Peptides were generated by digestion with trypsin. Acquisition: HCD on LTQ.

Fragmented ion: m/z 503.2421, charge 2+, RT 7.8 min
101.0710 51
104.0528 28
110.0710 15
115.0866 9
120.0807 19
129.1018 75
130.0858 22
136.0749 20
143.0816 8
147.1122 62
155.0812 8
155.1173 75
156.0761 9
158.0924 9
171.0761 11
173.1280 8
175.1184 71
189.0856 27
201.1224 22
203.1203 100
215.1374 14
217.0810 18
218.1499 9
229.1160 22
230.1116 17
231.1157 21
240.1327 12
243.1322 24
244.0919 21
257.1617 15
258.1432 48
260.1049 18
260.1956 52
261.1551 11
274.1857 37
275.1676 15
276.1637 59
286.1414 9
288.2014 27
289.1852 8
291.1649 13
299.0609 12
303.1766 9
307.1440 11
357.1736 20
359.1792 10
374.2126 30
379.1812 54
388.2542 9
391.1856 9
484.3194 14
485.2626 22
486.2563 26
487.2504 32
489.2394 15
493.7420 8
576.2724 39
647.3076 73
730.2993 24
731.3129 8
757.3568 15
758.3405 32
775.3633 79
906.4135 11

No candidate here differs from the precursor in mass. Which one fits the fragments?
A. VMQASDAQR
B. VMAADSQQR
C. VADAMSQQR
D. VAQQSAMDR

Candidate A: VMQASDAQR.

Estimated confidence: 99%
Peak identities:
175.1184,y1 +R
303.1766,y2 +Q
374.2126,y3 +A
489.2394,y4 +D
576.2724,y5 +S
647.3076,y6 +A
775.3633,y7 +Q
906.4135,y8 +M
231.1157,b2 +VM
158.0924,y1-NH3
757.3568,y7-H2O
758.3405,y7-NH3
379.1812,y7-H2O 2+
203.1203,a2
101.0710,Imm-Q
104.0528,Imm-M